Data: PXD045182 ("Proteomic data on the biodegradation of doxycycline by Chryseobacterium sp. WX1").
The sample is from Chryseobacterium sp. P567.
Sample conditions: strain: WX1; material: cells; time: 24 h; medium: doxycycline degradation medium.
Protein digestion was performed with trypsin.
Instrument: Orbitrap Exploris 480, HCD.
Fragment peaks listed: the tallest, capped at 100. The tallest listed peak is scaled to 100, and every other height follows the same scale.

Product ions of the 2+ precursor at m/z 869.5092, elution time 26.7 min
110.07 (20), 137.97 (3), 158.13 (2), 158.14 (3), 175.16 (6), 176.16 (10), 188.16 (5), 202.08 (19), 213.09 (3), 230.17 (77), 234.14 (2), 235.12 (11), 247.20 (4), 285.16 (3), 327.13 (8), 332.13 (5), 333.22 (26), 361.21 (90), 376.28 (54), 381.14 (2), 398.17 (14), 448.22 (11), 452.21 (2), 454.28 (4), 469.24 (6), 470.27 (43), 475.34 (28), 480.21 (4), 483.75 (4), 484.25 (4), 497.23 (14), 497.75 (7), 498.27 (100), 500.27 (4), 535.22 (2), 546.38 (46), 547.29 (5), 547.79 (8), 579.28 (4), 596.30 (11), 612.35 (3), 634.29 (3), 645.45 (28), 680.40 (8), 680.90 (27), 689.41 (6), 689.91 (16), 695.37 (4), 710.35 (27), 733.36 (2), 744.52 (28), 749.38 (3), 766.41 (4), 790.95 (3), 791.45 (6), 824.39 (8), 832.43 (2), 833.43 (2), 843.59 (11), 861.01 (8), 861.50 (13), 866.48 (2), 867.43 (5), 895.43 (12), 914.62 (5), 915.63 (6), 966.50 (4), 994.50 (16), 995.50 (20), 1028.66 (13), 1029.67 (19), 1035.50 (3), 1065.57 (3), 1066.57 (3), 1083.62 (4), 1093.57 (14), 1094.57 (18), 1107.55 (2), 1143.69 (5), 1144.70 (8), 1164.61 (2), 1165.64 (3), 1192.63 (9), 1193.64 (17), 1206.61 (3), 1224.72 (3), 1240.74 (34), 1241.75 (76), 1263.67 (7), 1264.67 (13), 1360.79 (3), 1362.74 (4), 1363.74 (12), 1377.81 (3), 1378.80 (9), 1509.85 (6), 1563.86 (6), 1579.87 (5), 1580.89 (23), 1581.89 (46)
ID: [TMT6plex]-MHPDNAVVVAVK[TMT6plex]
Match confidence: confident
Not ruled out: none found
Formula: C72[13C]8H134N18[15N]2O20S | Share of listed intensity explained: 63% | Observed mass: 1737.004 Da | Termini: one end was not made by the enzyme
Peak identities: 110.07 [immonium H] | 213.09 [int. PD] | 230.17 [cleaved tag] | 235.12 [int. HP] | 285.16 [int. NAV] | 327.13 [int. PDN] | 333.22 [a1] | 361.21 [b1] | 376.28 [y1] | 398.17 [int. PDNA] | 448.22 [b6^2] | 470.27 [a2] | 475.34 [y2] | 497.23 [int. PDNAV] | 497.75 [b7^2] | 498.27 [b2] | 546.38 [y3] | 547.29 [b8^2] | 596.30 [int. PDNAVV] | 645.45 [y4] | 680.40 [y11-H2O^2] | 689.41 [y11^2] | 710.35 [b4] | 744.52 [y5] | 824.39 [b5] | 843.59 [y6] | 867.43 [a6] | 895.43 [b6] | 914.62 [y7] | 966.50 [a7] | 994.50 [b7] | 1028.66 [y8] | 1065.57 [a8] | 1066.57 [a8 iso1] | 1093.57 [b8] | 1094.57 [b8 iso1] | 1143.69 [y9] | 1192.63 [b9] | 1240.74 [y10] | 1263.67 [b10] | 1362.74 [b11] | 1377.81 [y11]